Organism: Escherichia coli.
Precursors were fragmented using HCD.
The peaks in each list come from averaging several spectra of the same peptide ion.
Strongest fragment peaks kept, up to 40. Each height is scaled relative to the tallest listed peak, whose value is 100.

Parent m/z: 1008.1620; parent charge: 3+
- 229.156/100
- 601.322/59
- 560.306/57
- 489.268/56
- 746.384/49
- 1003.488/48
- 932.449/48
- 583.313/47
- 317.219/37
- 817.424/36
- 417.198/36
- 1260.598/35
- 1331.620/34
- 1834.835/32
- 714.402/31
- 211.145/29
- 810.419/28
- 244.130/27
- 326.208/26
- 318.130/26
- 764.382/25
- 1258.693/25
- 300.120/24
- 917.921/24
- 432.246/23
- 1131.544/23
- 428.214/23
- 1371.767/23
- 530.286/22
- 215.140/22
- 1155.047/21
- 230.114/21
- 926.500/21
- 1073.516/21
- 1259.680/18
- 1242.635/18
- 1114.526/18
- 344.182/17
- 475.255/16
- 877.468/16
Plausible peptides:
- TSEVIAIYPITPSSTMAEQADAWAGN[+0.9840]GLK, probability 0.99
Modified residues: deamidation on N26; Molecular formula: C133H208N32O46S; Calculated mass: 3021.4641 Da; Matched intensity: 71%; Bond coverage: 18 of 28
Ion assignments: 211.15: internal PI | 215.14: internal IT | 300.12: b3-H2O | 317.22: y3 | 318.13: b3 | 417.20: b4 | 432.25: y4 | 475.26: internal YPIT | 489.27: y5 | 530.29: b5 | 560.31: y6 | 583.31: b6-H2O | 601.32: b6 | 714.40: b7 | 746.38: y7 | 817.42: y8 | 877.47: b8 | 917.92: y18^2+ | 932.45: y9 | 1003.49: y10 | 1073.52: y21^2+ | 1114.53: y11-NH3 | 1131.54: y11 | 1155.05: y22^2+ | 1260.60: y12 | 1331.62: y13 | 1834.84: y18